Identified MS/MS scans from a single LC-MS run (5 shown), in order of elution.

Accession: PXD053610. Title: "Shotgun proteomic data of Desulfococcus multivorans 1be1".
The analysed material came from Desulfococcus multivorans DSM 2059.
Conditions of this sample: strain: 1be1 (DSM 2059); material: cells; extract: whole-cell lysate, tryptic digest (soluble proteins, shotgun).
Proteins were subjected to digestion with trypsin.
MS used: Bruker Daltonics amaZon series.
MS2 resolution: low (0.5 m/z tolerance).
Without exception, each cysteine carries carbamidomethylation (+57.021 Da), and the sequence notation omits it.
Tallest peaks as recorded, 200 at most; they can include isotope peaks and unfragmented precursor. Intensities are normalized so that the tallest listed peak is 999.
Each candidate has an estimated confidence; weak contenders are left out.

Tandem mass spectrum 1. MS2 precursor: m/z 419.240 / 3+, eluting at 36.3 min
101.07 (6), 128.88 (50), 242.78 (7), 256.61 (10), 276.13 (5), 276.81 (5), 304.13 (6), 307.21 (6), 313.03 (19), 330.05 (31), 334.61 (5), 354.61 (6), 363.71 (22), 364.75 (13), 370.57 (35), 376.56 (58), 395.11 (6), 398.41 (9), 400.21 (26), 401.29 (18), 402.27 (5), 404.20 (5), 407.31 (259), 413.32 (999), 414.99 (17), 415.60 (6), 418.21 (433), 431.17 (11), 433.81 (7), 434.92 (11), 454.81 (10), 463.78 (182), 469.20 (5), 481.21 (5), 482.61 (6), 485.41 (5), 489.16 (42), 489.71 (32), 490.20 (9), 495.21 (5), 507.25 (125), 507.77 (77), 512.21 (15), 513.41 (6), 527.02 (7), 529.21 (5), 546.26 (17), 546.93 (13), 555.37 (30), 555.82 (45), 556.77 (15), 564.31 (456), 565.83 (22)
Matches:
1) GANSTVTIVHTR	very high
Calculated mass: 1254.6680 Da
Peak labels: 128.88: b2, 330.05: b4, 376.56: y10^3+, 400.21: y11^3+, 463.78: y8^2+, 507.25: y9^2+, 555.37: y10-18^2+, 564.31: y10^2+

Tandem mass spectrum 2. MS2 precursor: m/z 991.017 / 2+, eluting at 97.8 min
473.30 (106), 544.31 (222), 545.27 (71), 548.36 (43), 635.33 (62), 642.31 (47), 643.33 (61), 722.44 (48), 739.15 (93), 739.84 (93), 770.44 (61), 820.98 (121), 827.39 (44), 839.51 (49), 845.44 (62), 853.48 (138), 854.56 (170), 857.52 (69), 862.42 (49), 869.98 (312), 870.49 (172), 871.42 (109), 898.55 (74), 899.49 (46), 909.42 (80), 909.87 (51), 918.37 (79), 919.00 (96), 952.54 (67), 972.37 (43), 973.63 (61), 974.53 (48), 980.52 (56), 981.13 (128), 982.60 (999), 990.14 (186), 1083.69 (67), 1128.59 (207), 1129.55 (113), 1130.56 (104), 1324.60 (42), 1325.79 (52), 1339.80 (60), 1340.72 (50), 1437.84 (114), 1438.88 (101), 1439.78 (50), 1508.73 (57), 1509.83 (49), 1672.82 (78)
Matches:
1) LEVYHQQTEPLVAYYK	very high
Calculated mass: 1979.9993 Da
Peak labels: 473.30: y3, 544.31: y4, 545.27: y4 iso1, 642.31: b5, 643.33: y5, 739.15: y12^2+, 770.44: b6, 853.48: y7, 869.98: y14^2+, 870.49: a7, 898.55: b7, 899.49: b7 iso1, 982.60: y8, 1083.69: y9, 1128.59: b9, 1129.55: b9 iso1, 1339.80: y11, 1340.72: y11 iso1, 1437.84: b12, 1438.88: b12 iso1, 1508.73: b13, 1509.83: b13 iso1

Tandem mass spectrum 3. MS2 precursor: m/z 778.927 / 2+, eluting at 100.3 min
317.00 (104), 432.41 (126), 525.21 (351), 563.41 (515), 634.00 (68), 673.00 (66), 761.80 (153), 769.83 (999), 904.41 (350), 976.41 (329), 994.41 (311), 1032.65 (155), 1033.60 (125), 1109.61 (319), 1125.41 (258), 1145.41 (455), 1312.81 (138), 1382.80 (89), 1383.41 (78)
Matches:
1) NVVVLGAGNVAMDAAR	very high
Calculated mass: 1555.8141 Da
Peak labels: 317.00: y3, 432.41: y4, 525.21: b5, 563.41: y5, 634.00: y6, 769.83: precursor-18^2+, 904.41: y9, 976.41: b11-18, 994.41: b11, 1032.65: y11, 1033.60: y11 iso1, 1125.41: b12, 1145.41: y12, 1382.80: b15

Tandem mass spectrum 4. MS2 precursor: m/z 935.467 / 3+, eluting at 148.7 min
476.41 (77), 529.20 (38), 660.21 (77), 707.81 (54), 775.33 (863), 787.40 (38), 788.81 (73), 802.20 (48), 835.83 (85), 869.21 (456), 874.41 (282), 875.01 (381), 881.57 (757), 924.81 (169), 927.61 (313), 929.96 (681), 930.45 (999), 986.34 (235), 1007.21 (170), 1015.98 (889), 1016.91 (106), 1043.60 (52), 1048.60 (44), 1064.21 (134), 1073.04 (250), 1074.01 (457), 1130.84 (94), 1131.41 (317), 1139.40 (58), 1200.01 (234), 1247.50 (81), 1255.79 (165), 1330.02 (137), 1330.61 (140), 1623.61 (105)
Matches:
1) AIKDTMDGNPPDMSSLSQELQHYVK	high
Calculated mass: 2803.3157 Da
Peak labels: 660.21: b6, 775.33: b7 or y13^2+, 787.40: y6, 874.41: y23^3+, 881.57: y15^2+, 930.45: y16^2+, 1015.98: y18^2+, 1043.60: b10, 1064.21: y19-18^2+, 1073.04: y19^2+, 1131.41: y9, 1330.02: b24^2+

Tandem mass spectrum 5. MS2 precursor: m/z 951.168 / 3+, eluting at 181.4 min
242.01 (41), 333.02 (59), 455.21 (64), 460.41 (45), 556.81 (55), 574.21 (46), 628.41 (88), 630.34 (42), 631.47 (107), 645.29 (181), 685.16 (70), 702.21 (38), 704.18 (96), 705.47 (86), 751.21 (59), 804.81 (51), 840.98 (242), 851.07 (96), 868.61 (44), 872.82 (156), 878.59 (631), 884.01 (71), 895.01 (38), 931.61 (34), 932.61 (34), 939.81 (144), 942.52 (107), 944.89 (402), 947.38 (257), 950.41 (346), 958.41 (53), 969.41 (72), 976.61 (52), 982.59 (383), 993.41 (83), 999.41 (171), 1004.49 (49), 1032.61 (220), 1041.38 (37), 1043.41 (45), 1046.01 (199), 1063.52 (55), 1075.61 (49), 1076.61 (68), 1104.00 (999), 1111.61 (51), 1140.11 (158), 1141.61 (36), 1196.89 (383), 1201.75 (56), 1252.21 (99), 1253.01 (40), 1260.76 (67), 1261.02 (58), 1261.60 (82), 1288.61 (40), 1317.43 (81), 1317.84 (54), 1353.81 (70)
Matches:
1) FALQNAGSVASLMLTTEAMVADKPEEK	high
Calculated mass: 2850.4143 Da
Peak labels: 460.41: b4, 574.21: b5, 628.41: b6-17, 630.34: y5, 645.29: b6, 840.98: y24^3+, 878.59: y25^3+, 942.52: b10-17, 947.38: y17^2+, 982.59: y18^2+, 1075.61: y20^2+, 1104.00: y21^2+, 1111.61: b22^2+, 1141.61: b12-18, 1196.89: y23^2+, 1260.76: y24^2+, 1288.61: b25^2+, 1317.43: y25^2+